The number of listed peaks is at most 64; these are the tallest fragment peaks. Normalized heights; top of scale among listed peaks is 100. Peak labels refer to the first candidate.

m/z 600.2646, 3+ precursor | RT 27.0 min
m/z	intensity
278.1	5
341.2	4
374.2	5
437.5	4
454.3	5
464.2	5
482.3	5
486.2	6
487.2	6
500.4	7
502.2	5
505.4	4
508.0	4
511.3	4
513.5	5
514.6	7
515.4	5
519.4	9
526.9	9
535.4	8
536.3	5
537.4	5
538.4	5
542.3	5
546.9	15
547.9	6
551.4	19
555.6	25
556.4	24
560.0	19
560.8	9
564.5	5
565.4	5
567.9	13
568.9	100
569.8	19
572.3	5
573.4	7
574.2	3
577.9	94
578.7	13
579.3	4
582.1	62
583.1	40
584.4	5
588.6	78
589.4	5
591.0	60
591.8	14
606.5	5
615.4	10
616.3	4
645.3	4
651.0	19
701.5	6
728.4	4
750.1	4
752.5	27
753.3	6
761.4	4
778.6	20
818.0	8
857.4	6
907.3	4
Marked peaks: 278.1 y2; 645.3 y5; 907.3 y7; 551.4 y9²⁺; 615.4 y10²⁺; 651.0 y11²⁺; 701.5 y12²⁺; 750.1 y13²⁺; 778.6 y14²⁺; 519.4 y14³⁺; 577.9 b11²⁺; 761.4 b14²⁺; 568.9 b11-H2O²⁺; 752.5 b14-H2O²⁺; 818.0 b15-H2O²⁺
Leading candidate: QDGPTAQGHFDTHEMK
Certainty: 99%
Chemical formula: C75H111N23O27S
Precursor error: -1.2 ppm
Matched intensity: 36%
Cleavages seen: 9 of 15
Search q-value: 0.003
Measured neutral mass: 1797.772 Da

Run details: Protease for the digest: trypsin. These are CID spectra acquired on LTQ Orbitrap Velos. Expect fragment mass errors of up to 0.5 m/z.